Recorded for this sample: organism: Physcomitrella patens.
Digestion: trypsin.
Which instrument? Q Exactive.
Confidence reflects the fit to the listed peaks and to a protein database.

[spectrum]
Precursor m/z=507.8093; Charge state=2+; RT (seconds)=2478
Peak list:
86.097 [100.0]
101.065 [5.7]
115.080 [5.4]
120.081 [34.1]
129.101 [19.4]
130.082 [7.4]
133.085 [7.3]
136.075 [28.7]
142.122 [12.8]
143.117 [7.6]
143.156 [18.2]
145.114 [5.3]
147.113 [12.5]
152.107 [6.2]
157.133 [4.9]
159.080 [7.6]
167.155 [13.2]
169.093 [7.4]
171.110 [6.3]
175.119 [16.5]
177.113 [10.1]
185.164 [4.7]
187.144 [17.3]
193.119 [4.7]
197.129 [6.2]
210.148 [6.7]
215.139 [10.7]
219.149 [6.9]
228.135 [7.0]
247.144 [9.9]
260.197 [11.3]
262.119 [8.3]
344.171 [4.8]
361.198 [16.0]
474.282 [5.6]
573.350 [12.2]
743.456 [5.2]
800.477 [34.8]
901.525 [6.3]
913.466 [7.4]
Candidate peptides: {"LTGGLVIWR": 0.98}
Modifications: none
Monoisotopic mass: 1013.6022 Da
Mass error: +1.8 ppm
Share of listed intensity explained: 46%
Residues whose order the peaks leave open: G4-L5
What each peak is:
m/z 86.097: imm(L/I)
m/z 175.119: y1
m/z 187.144: a2
m/z 197.129: b2-H2O
m/z 215.139: b2
m/z 228.135: internal-GGL
m/z 344.171: y2-NH3
m/z 361.198: y2
m/z 474.282: y3
m/z 573.350: y4
m/z 743.456: y6
m/z 800.477: y7
m/z 901.525: y8